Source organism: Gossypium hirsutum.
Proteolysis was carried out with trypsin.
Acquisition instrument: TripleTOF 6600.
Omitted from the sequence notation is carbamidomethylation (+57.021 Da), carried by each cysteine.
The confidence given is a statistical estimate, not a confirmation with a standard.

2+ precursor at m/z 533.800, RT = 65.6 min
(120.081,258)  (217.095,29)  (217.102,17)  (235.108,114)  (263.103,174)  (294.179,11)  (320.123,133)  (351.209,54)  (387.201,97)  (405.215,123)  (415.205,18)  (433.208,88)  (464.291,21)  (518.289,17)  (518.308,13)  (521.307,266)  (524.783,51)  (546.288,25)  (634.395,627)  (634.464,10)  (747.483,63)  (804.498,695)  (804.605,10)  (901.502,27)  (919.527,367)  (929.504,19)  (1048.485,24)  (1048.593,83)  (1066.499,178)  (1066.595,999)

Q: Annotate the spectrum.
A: 120.081 = F immonium; 235.108 = a2; 263.103 = b2; 294.179 = y2; 320.123 = b3; 351.209 = y3; 405.215 = a4; 415.205 = b4-H2O; 433.208 = b4; 464.291 = y4; 521.307 = y5; 546.288 = b5; 634.395 = y6; 747.483 = y7; 804.498 = y8; 901.502 = y9-H2O; 919.527 = y9; 1066.595 = p

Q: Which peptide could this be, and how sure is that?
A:
1. FDGILGLGFK, firm

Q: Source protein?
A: Aspartic proteinase A1 isoform X1 (LOC107925242, A0ABM2YY26), residues 242 to 251; number of other genes with the same peptide: 5.